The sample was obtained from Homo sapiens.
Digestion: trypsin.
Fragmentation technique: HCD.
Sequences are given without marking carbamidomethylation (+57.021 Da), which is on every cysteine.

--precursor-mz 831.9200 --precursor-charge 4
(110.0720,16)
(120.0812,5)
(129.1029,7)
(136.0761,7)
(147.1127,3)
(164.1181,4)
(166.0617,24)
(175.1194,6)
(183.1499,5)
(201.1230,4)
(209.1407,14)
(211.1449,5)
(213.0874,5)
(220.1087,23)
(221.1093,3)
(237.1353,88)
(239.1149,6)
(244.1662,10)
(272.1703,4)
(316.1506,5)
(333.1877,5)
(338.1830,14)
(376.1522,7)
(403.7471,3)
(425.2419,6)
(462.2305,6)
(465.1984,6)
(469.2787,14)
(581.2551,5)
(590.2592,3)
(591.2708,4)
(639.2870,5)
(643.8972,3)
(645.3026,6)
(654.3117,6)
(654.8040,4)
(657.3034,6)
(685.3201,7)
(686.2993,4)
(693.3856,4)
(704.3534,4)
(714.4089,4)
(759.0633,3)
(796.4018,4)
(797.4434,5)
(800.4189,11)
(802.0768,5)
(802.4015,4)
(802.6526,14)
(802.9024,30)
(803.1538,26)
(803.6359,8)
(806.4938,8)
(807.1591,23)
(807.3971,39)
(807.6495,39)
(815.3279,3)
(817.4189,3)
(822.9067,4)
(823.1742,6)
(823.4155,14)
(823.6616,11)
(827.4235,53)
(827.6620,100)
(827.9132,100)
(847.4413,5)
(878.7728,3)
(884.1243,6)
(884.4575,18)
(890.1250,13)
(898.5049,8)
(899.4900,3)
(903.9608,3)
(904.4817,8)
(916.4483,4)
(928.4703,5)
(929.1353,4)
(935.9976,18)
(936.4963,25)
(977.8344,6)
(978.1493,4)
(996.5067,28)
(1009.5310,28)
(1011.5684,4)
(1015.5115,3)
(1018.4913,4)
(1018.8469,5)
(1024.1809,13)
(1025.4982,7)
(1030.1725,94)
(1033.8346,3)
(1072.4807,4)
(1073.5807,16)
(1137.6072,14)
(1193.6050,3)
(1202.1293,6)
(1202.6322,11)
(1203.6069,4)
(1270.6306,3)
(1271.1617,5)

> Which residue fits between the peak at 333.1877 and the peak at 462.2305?
Between the peaks lies a gap of 129.0428, matching glutamate (E), for which the residue mass is 129.0426.

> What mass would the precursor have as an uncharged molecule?
The calculation (m/z − 1.00728) × 4 returns 3323.651 Da.

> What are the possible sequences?
1. VHTGFDQHEQKFTGLPRQWQSLIEESAR | 99%

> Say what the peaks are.
175.1194	y1
333.1877	y3
462.2305	y4
591.2708	y5
704.3534	y6
904.4817	y8
800.4189	y13^2
935.9976	y16^2
1009.5310	y17^2
1073.5807	y18^2
1137.6072	y19^2
1202.1293	y20^2
847.4413	y21^3
890.1250	y22^3
928.4703	y23^3
996.5067	y25^3
1030.1725	y26^3
807.1591	y27^4
237.1353	b2
338.1830	b3
657.3034	b6
590.2592	b10^2
654.3117	b11^2
1015.5115	y9-NH3
1193.6050	y20-NH3^2
639.2870	b6-H2O
581.2551	b10-H2O^2
645.3026	b11-H2O^2
209.1407	a2
827.4235	precursor-H2O^4
827.6620	precursor-NH3^4
183.1499	int. LP-CO
201.1230	int. SL
211.1449	int. LP
239.1149	int. HT
110.0720	imm H
120.0812	imm F
827.9132	precursor-NH3^4+i
936.4963	y16^2+i
1202.6322	y20^2+i